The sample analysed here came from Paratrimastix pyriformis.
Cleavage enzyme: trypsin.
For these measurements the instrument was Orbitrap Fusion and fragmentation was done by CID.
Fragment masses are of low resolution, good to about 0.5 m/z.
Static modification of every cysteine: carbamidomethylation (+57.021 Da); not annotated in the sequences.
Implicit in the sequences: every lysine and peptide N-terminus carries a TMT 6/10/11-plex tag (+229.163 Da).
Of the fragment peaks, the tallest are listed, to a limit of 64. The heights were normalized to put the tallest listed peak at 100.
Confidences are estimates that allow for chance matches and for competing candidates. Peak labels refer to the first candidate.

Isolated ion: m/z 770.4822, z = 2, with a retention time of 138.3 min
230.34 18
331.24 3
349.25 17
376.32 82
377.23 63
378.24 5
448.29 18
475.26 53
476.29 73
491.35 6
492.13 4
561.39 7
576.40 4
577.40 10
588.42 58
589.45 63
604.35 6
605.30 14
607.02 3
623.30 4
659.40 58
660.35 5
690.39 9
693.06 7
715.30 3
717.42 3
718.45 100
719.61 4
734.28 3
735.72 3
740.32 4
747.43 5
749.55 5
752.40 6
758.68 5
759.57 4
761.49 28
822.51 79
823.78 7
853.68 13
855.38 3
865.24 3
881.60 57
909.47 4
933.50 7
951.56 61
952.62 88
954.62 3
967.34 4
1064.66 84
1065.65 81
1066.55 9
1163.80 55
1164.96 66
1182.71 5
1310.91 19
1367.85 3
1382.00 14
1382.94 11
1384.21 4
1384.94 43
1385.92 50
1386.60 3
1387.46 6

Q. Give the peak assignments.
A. b4 (718.45), b6 (952.62), y7 (1064.66), y1 (376.32), y5 (822.51), b2 (476.29), b3 (589.45), y6 (951.56), y4 (659.40), y3 (588.42), b5 (881.60), y8 (1163.80), y2 (475.26), prec-H2O^2 (761.49), a2 (448.29), a1 (349.25), a4 (690.39), y6-H2O (933.50), a3 (561.39), y4 iso1 (660.35), b4 iso1 (719.61)

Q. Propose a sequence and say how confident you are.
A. FVLEYALVK 0.99

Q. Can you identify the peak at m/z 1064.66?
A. The m/z 1064.66 peak is y7, meaning the last 7 residues (LEYALVK), charge 1+.

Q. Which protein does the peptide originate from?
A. Narbonolide/10-deoxymethynolide synthase PikA1 (PAPYR_8948, A0ABQ8U9J5), residues 1599 to 1607.